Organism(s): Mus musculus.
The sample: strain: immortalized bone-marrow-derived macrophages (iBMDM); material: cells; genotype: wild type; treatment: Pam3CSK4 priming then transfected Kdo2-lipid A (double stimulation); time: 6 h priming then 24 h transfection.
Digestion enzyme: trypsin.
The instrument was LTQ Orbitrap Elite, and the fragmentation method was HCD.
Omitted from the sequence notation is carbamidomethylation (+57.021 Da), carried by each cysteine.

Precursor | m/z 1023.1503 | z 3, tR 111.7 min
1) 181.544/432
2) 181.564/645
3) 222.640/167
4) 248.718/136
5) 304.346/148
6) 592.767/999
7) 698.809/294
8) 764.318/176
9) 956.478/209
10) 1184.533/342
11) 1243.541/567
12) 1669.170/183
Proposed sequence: NLQGLLQM[+15.9949]AITAGSQEPDPPPEPM[+15.9949]SEER
Certainty: weak
Precursor neutral mass: 3066.429 Da
Peaks accounted for:
| m/z | ion |
|---|---|
| 592.767 | y10++ |
| 698.809 | y12++ |
| 764.318 | y6+ |
| 1184.533 | y10+ |